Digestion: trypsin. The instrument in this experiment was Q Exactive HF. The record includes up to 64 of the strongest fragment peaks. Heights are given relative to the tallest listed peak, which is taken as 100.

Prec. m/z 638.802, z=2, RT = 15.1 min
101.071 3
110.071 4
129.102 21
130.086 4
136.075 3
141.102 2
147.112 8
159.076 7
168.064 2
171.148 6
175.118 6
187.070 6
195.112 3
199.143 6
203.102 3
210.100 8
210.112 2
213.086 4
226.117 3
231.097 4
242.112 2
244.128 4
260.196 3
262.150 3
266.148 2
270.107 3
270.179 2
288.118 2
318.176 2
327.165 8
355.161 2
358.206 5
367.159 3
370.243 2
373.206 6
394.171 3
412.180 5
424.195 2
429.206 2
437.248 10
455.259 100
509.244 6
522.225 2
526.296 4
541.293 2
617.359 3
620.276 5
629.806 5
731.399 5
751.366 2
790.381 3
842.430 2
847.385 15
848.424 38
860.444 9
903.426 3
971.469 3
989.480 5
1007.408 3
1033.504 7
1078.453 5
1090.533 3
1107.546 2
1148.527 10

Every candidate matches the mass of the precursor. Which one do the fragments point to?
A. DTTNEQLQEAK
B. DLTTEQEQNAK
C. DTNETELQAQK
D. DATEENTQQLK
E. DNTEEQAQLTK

D fits best. Count the b and y ions that match: 1 for A, 1 for B, 1 for C, 9 for D and 1 for E.

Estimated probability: 99%
Ions assigned: 101.071 imm. Q | 129.102 y1-18 | 130.086 y1-17 | 147.112 y1 | 159.076 a2 | 187.070 b2 | 260.196 y2 | 270.107 b3-18 | 288.118 b3 | 370.243 y3-18 | 617.359 y5 | 731.399 y6 | 842.430 y7-18 | 860.444 y7 | 971.469 y8-18 | 989.480 y8 | 1090.533 y9